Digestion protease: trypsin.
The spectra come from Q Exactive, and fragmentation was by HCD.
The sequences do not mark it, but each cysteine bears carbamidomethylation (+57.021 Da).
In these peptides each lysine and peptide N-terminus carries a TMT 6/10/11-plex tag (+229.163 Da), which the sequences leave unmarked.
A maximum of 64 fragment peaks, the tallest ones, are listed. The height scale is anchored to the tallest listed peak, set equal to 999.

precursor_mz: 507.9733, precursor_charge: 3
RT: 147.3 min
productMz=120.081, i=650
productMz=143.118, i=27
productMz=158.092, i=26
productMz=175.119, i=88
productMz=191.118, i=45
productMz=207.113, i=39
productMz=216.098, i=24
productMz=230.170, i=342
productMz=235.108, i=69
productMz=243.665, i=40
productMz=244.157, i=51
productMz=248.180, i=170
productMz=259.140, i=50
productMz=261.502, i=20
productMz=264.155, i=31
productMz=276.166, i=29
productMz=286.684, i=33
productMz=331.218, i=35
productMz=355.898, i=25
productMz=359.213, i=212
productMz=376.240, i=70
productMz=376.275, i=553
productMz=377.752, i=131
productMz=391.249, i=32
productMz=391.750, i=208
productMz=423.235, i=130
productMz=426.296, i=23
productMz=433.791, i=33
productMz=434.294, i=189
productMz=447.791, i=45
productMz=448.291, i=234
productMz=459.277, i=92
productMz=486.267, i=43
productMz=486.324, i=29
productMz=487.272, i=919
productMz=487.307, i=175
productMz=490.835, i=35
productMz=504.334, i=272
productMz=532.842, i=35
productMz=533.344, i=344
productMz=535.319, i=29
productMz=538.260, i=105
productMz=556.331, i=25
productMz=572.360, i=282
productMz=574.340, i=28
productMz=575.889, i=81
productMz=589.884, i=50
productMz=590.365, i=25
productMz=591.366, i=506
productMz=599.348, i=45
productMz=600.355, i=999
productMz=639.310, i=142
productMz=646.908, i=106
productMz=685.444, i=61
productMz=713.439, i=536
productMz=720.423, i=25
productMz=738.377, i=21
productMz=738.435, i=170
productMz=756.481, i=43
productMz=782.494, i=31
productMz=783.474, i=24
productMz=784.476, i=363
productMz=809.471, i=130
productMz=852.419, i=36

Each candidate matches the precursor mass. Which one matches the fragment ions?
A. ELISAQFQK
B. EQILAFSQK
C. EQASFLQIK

Best fit: B
Number of matched b and y ions: 3 for A, 10 for B and 3 for C.

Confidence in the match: near certain
Interpreted peaks:
120.08,immonium F
207.11,internal FS-CO
216.10,internal SQ
230.17,intact tag
235.11,internal FS
244.16,y2-NH3++
331.22,a1
359.21,b1
376.28,y1
459.28,a2
486.32,y2-H2O
487.27,b2
487.31,y2-NH3
504.33,y2
572.36,a3
574.34,y3-NH3
591.37,y3
600.36,b3
685.44,a4
713.44,b4
720.42,y4-H2O
738.44,y4
756.48,a5
784.48,b5
809.47,y5